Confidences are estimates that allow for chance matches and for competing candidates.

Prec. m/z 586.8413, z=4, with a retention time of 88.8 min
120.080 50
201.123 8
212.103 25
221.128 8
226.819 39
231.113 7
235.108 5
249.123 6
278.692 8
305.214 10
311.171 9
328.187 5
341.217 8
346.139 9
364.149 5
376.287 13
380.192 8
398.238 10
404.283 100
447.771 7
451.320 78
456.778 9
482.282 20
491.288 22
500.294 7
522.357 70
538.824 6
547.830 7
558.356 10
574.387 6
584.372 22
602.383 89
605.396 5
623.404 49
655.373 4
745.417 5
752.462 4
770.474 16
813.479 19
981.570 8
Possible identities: {"[+304.2071]-VPTPNVSLVDFTFTAK[+304.2071]": 0.90}
Modifications: a TMTpro tag on the N-terminus and a TMTpro tag on K16
Chemical formula: C97[13C]14H176N20[15N]4O30
Mass error: +1.1 ppm
Backbone bonds with an ion: 7 of 15
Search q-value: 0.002
Protein: Glyceraldehyde-3-phosphate dehydrogenase (gapdh, Q6MP20)
Species: Bdellovibrio bacteriovorus
Observed mass: 2343.336 Da
Annotated peaks:
y1 +K[+304.2071] 451.32
y2 +A 522.36
y3 +T 623.40
y4 +F 770.47
b1 +[+304.2071]-V 404.28
b3 +PT 602.38
b5 +PN 813.48
y3-H2O 605.40
y4-H2O 752.46
b3-H2O 584.37
b7-H2O 981.57
a1 376.29
a3 574.39
int(SL) 201.12
int(PN) 212.10
int(FT-CO) 221.13
int(FT-H2O) 231.11
int(FT) 249.12
int(PNV) 311.17
int(LVD) 328.19
int(DFT-H2O) 346.14
int(DFT) 364.15
Imm-F 120.08
intact tag 305.21

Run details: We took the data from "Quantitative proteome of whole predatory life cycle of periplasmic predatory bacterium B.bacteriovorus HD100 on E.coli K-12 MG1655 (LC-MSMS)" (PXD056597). Taxon: Bdellovibrio bacteriovorus HD100. Sample conditions: strain: HD100 and K-12 MG1655; material: cell pellet; genotype: wild type; medium: Ca/HEPES buffer. Proteins were proteolysed with trypsin. Mass spectrometer used: Orbitrap Fusion Lumos.